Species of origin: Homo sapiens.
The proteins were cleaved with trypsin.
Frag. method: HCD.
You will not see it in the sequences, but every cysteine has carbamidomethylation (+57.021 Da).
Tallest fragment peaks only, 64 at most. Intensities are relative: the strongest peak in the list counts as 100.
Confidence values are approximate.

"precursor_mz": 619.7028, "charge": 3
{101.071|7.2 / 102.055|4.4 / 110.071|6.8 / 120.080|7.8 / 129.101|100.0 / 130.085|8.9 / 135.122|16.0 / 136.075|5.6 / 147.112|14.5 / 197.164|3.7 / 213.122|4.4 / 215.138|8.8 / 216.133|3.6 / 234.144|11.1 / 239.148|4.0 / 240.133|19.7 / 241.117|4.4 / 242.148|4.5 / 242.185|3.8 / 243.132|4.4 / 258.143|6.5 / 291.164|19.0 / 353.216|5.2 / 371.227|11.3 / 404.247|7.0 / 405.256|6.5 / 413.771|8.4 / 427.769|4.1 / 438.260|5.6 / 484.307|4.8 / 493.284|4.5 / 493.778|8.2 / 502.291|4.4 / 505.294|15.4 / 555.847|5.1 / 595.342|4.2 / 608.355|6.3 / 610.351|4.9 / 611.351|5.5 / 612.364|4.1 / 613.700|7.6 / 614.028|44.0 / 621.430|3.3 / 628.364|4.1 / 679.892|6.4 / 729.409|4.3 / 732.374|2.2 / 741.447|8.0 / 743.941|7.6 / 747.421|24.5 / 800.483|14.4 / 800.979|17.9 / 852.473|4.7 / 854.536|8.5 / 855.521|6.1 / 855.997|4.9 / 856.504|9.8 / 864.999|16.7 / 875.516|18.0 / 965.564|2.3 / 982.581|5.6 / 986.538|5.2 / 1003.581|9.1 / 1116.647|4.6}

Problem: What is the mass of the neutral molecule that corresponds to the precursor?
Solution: 1856.087 Da, calculated as (m/z − 1.00728) × 3.

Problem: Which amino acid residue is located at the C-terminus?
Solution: Lysine (K)

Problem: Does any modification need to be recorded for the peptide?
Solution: No, none.

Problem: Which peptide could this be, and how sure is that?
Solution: KELKELIQKELTIGSK
Reliability: high, 99%

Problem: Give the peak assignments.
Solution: 129.101: y1-H2O, 614.028: precursor-NH3+++, 747.421: y7, 240.133: b2-H2O, 291.164: y3, 875.516: y8, 800.979: y14++ isotope, 864.999: y15++, 505.294: y5, 147.112: y1, 800.483: y14++, 371.227: b3, 234.144: y2, 856.504: y15-NH3++, 1003.581: y9, 130.085: y1-NH3, 215.138: LT internal, 854.536: b7, 493.778: y9-NH3++, 741.447: b6, 743.941: y13++, 613.700: precursor-H2O+++, 101.071: imm. Q, 404.247: y4, 258.143: b2, 679.892: y12++, 438.260: y8++, 982.581: b8, 611.351: b10-H2O++, 353.216: b3-H2O, 986.538: y9-NH3, 555.847: b9++, 610.351: b5-H2O, 855.997: b15++, 484.307: LKEL internal, 1116.647: y10, 242.148: IQ internal, 493.284: y9-H2O++, 102.055: imm. E, 241.117: b2-NH3, 502.291: y9++, 243.132: EL internal, 729.409: y7-H2O, 427.769: b7++, 628.364: b5, 242.185: LK internal, 216.133: y2-H2O, 965.564: b8-NH3

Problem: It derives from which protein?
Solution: Protein S100-A6 (S100A6, P06703), residues 32 to 47.